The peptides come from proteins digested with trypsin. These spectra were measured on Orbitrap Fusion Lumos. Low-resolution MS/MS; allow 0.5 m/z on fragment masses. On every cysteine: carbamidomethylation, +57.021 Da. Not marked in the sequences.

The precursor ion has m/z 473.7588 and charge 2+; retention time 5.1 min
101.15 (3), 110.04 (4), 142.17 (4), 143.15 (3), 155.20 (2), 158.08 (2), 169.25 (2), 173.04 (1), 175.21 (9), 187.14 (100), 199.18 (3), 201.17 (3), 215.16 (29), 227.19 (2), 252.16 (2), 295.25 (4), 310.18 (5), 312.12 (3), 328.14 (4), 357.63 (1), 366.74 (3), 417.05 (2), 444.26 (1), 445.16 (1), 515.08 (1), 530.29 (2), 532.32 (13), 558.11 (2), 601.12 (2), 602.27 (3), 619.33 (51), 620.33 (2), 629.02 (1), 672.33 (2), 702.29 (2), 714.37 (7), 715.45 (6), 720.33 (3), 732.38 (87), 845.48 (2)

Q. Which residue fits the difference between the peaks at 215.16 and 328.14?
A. Delta = 112.98; match: leucine or isoleucine (L/I) (residue mass 113.08).

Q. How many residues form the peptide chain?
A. It contains 8 residues.

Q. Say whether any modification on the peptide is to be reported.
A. Modifications to report: none.

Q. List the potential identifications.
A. TILSGYHR (99%)

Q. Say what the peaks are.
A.
  175.21 y1
  312.12 y2
  532.32 y4
  619.33 y5
  732.38 y6
  366.74 y6++
  215.16 b2
  328.14 b3
  295.25 y2-NH3
  602.27 y5-NH3
  714.37 y6-H2O
  187.14 a2
  110.04 imm. H
  620.33 y5 13C

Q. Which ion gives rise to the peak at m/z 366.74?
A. Peak at m/z 366.74, assigned y6++: the last 6 residues (LSGYHR), charge 2+.

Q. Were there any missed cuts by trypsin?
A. No missed cleavages.

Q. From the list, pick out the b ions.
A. b2 and b3.